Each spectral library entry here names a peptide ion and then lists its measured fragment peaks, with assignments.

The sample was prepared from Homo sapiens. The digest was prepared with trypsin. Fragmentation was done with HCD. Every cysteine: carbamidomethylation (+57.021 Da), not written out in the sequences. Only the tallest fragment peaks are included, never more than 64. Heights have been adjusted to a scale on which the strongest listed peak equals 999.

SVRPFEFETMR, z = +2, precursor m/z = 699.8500
	112.088  101 = immonium R-NH3
	114.092  26
	115.087  97
	116.071  32
	120.082  51 = immonium F
	157.098  38
	157.109  73 = y1-H2O
	158.093  108 = y1-NH3
	159.114  372 = a2
	174.070  61
	175.120  391 = y1
	187.109  123 = b2
	205.102  49 = internal-TM-CO
	217.135  103 = internal-PF-CO
	233.096  43 = internal-TM
	239.151  63
	245.130  68 = internal-PF
	277.120  48 = internal-FE
	289.134  89 = y2-NH3
	306.161  68 = y2
	315.215  111 = a3
	326.183  55 = b3-NH3
	343.210  502 = b3
	363.182  39
	374.173  99 = internal-PFE
	390.181  58 = y3-NH3
	407.209  365 = y3
	521.242  37 = internal-PFEF
	528.747  58 = y8^2
	536.252  46 = y4
	559.340  33 = a5
	587.334  48 = b5
	598.285  160 = y9-NH3^2
	606.799  38 = y9^2
	650.285  39 = internal-PFEFE
	666.297  27 = y5-NH3
	667.321  26
	677.836  82
	683.322  357 = y5
	684.844  53
	688.382  87 = a6
	690.843  81 = precursor-H2O^2
	716.376  311 = b6
	794.352  33 = y6-H2O
	812.365  115 = y6
	835.451  40 = a7
	863.445  109 = b7
	864.462  40
	959.434  112 = y7
	964.493  161 = a8
	992.488  315 = b8
	1012.462  52
	1038.477  50 = y8-H2O
	1039.469  62 = y8-NH3
	1049.512  71
	1056.487  999 = y8
	1065.540  54 = a9
	1075.525  98 = b9-H2O
	1093.536  108 = b9
	1152.557  48
	1195.562  48 = y9-NH3
	1196.580  141 = a10
	1224.580  58 = b10
	1242.590  47
Confidence: confident, 99%